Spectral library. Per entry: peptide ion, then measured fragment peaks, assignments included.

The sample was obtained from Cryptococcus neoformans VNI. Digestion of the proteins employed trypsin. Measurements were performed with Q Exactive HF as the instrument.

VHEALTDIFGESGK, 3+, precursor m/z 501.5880
mass=60.045;height=0.019 "immonium S"
mass=69.071;height=0.028
mass=70.066;height=0.093
mass=72.081;height=0.095 "immonium V"
mass=74.061;height=0.065 "y1^2"
mass=84.045;height=0.020 "immonium E-H2O"
mass=84.081;height=0.025 "immonium K-NH3"
mass=86.097;height=1.000 "immonium L/I"
mass=88.040;height=0.032 "immonium D"
mass=102.055;height=0.021 "immonium E"
mass=110.072;height=0.044 "immonium H"
mass=120.081;height=0.391 "immonium F"
mass=129.102;height=0.087 "y1-H2O"
mass=130.086;height=0.028 "y1-NH3"
mass=132.102;height=0.024
mass=136.076;height=0.081
mass=143.118;height=0.046
mass=147.113;height=0.095 "y1"
mass=156.077;height=0.014
mass=157.134;height=0.026
mass=159.077;height=0.020 "int(GE-CO)"
mass=173.092;height=0.017
mass=175.119;height=0.026
mass=187.071;height=0.023 "int(GE)"
mass=187.144;height=0.018 "int(LT-CO)"
mass=201.123;height=0.062 "int(DI-CO)"
mass=204.134;height=0.034 "y2"
mass=205.097;height=0.014 "int(FG)"
mass=213.123;height=0.014
mass=214.155;height=0.030
mass=215.139;height=0.020 "int(LT)"
mass=217.082;height=0.038 "int(TD)"
mass=229.118;height=0.016 "int(DI)"
mass=233.165;height=0.025
mass=237.135;height=0.061 "b2"
mass=242.150;height=0.021
mass=256.092;height=0.016 "int(GES-H2O)"
mass=274.103;height=0.015 "int(GES)"
mass=288.203;height=0.014
mass=291.166;height=0.103 "y3"
mass=303.175;height=0.015
mass=312.653;height=0.057 "y6^2"
mass=341.181;height=0.024
mass=366.177;height=0.045 "b3"
mass=374.685;height=0.014 "b7-H2O^2"
mass=383.690;height=0.016 "b7^2"
mass=393.744;height=0.017
mass=420.209;height=0.029 "y4"
mass=437.214;height=0.061 "b4"
mass=474.282;height=0.036
mass=477.230;height=0.320 "y5"
mass=522.303;height=0.018 "a5"
mass=550.299;height=0.092 "b5"
mass=587.376;height=0.017
mass=624.298;height=0.315 "y6"
mass=628.344;height=0.018
mass=633.334;height=0.018 "b6-H2O"
mass=637.346;height=0.016
mass=651.344;height=0.018 "b6"
mass=737.383;height=0.015 "y7"
mass=748.359;height=0.018 "b7-H2O"
mass=762.440;height=0.018
mass=766.372;height=0.137 "b7"
mass=879.454;height=0.014 "b8"
How sure: almost certain, 99%

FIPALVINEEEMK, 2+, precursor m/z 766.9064
mass=70.066;height=0.399 "immonium P"
mass=72.081;height=0.120 "immonium V"
mass=74.061;height=0.059
mass=84.081;height=0.051 "immonium K-NH3"
mass=86.097;height=0.926 "immonium L/I"
mass=87.056;height=0.036 "immonium N"
mass=92.484;height=0.034
mass=104.053;height=0.035 "immonium M"
mass=120.081;height=0.332 "immonium F"
mass=129.102;height=0.074 "y1-H2O"
mass=130.086;height=0.107 "y1-NH3"
mass=141.102;height=0.140 "int(PA-CO)"
mass=147.113;height=0.361 "y1"
mass=169.097;height=0.613 "int(PA)"
mass=176.029;height=0.031
mass=185.164;height=0.034
mass=187.144;height=0.033
mass=199.180;height=0.114
mass=201.123;height=0.033
mass=212.381;height=0.735
mass=219.149;height=0.198
mass=224.784;height=0.032
mass=227.176;height=0.084
mass=233.151;height=0.057
mass=233.164;height=1.000 "a2"
mass=247.144;height=0.089
mass=260.196;height=0.054
mass=261.159;height=0.350 "b2"
mass=278.153;height=0.132 "y2"
mass=282.181;height=0.574 "int(IPA)"
mass=288.137;height=0.079
mass=304.165;height=0.158
mass=353.254;height=0.161
mass=358.212;height=0.030 "b3"
mass=359.207;height=0.080
mass=373.281;height=0.036
mass=374.241;height=0.047
mass=381.249;height=0.351 "int(PALV)"
mass=387.204;height=0.037
mass=429.249;height=0.121 "b4"
mass=435.206;height=0.110
mass=465.283;height=0.046
mass=472.292;height=0.030
mass=494.332;height=0.105 "int(PALVI)"
mass=506.279;height=0.060
mass=520.317;height=0.042
mass=528.320;height=0.031
mass=534.275;height=0.092
mass=536.239;height=0.066 "y4"
mass=542.334;height=0.074 "b5"
mass=548.289;height=0.041
mass=633.400;height=0.034
mass=636.828;height=0.923 "y11^2"
mass=639.337;height=0.034
mass=639.830;height=0.040
mass=641.401;height=0.035 "b6"
mass=665.277;height=0.038 "y5"
mass=757.092;height=0.032
mass=779.320;height=0.082 "y6"
mass=834.760;height=0.031
mass=856.221;height=0.034
mass=885.467;height=0.084
mass=892.407;height=0.109 "y7"
mass=1332.159;height=0.036
How sure: almost certain, 99%